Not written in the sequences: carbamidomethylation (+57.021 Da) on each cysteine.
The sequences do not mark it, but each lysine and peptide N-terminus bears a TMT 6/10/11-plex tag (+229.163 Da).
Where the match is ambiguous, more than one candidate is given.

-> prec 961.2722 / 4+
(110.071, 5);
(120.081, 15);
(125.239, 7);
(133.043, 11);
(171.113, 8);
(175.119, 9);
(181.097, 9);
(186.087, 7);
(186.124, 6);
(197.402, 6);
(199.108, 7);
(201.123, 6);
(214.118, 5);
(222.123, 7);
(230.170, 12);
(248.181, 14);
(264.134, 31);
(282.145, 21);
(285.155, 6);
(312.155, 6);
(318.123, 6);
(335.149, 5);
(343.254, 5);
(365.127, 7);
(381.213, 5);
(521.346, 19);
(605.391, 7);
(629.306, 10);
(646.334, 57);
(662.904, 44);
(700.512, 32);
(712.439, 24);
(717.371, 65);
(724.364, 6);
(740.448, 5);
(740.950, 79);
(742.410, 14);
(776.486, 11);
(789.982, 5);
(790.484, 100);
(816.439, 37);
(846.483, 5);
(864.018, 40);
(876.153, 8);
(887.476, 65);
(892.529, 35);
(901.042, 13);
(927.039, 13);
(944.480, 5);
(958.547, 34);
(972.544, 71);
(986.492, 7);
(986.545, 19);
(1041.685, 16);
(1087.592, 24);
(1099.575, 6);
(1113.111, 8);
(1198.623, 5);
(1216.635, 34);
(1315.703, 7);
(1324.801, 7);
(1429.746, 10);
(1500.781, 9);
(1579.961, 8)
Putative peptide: LKPPFPADVGVFGCPTTVANVETVAVAPTICR
Chance of being right: 99%
Elemental formula: C168[13C]8H283N41[15N]2O48S2
Calculated mass: 3841.0676 Da
Share of listed intensity explained: 80%
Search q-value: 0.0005
Source protein: NADH dehydrogenase [ubiquinone] flavoprotein 1, mitochondrial (ndufv1, A0A8C4ZQ86)
Taxon: Gadus morhua
Stretches of unproven order: P3-F5, P6-A7, P15-V18, P28-I30
Annotated peaks:
y1	175.119
y2	335.149
y5	646.334
y6	717.371
y7	816.439
y8	887.476
y9	986.545
y10	1087.592
y11	1216.635
y12	1315.703
y13	1429.746
y14	1500.781
b1	343.254
b2	700.512
b5	1041.685
b5 2+	521.346
b7 2+	605.391
b8	1324.801
b8 2+	662.904
b9 2+	712.439
b10 2+	740.950
b11	1579.961
b11 2+	790.484
b12 2+	864.018
b13 2+	892.529
b14 2+	972.544
y2-NH3	318.123
y5-NH3	629.306
y11-H2O	1198.623
b17-H2O 2+	1113.111
internal-VA	171.113
internal-PT-H2O	181.097
internal-AN	186.087
internal-NV-CO	186.124
internal-PT	199.108
internal-TV	201.123
internal-NV	214.118
internal-VAN	285.155
internal-FGC	365.127
immonium F	120.081
immonium C(cam)	133.043
intact tag	230.170

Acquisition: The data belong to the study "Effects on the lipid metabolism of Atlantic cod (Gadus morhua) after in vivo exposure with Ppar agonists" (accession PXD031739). In terms of species, the sample is from Gadus morhua. The sample: material: liver. Digest: trypsin. The measurements used Q Exactive as the mass spectrometer and HCD for fragmentation.